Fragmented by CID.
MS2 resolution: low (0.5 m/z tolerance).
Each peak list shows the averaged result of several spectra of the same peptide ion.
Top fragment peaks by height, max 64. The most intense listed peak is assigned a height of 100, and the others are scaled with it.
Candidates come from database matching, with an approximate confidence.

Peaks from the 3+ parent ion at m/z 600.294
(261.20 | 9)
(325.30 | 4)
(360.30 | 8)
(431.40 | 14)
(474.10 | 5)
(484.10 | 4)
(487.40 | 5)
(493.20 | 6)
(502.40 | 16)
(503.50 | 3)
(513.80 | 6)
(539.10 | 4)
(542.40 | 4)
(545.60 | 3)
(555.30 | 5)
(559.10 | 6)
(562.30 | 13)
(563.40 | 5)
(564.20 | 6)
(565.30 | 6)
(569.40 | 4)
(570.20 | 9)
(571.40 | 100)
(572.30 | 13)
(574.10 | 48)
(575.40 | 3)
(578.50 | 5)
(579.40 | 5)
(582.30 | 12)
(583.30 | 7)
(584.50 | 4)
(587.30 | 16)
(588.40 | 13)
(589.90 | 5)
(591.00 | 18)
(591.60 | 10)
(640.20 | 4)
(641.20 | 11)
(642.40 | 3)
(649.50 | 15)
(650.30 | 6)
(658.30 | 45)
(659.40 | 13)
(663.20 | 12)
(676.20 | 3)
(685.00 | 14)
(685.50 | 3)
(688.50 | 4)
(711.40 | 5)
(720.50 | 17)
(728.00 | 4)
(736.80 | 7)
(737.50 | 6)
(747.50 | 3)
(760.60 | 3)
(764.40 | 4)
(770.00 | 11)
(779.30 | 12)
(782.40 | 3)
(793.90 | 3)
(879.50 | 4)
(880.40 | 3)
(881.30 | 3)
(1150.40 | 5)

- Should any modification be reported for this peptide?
  Yes. Mods: oxidation on M8.

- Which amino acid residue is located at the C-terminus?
  Lysine, symbol K.

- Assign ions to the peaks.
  {"261.20": "y2", "360.30": "y3", "431.40": "y4", "502.40": "y5", "764.40": "y7", "879.50": "y8", "513.80": "y9++", "571.40": "y10++", "663.20": "y12++", "587.30": "b5", "658.30": "b6", "685.00": "b12++", "720.50": "b13++", "770.00": "b14++", "562.30": "y10-H2O++", "569.40": "b5-H2O", "649.50": "y6 or b11++", "503.50": "y5 isotope", "659.40": "b6 isotope"}

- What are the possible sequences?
  VNIFLADM[Oxidation]DDFAAVNK
P(correct): 0.99